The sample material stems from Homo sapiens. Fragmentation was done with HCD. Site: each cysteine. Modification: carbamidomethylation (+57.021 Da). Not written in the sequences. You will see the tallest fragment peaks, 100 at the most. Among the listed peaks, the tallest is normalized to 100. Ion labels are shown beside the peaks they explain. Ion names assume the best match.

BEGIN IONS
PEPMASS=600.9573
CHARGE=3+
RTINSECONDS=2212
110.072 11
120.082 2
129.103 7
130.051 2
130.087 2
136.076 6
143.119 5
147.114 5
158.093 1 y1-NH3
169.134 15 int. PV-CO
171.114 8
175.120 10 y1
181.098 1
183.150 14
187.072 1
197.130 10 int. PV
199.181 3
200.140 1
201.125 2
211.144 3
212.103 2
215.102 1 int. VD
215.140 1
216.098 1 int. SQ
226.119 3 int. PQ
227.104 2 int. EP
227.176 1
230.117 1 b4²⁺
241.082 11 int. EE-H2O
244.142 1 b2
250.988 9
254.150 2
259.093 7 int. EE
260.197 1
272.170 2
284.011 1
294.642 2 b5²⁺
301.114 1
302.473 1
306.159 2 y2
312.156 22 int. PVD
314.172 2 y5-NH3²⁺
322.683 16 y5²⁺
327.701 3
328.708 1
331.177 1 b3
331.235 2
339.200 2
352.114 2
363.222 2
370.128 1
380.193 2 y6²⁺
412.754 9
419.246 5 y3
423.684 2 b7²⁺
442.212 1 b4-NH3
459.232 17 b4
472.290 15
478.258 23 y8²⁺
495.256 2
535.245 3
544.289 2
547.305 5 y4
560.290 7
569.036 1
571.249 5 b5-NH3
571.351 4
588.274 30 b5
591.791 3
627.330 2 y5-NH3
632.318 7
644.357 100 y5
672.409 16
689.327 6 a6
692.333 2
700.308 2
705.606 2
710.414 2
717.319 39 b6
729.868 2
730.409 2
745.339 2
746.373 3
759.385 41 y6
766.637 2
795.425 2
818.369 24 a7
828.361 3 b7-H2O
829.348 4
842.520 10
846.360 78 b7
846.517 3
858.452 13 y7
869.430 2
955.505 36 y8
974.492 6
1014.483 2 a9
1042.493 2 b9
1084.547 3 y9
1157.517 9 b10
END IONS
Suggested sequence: RSSQEEEPVDPQLMR [0.99]
Modified residues: none | Precursor mass error: +1.6 ppm | Protein's organism: Homo sapiens | Precursor neutral mass: 1799.850 Da | Order not fixed by the main ion series: R1-S2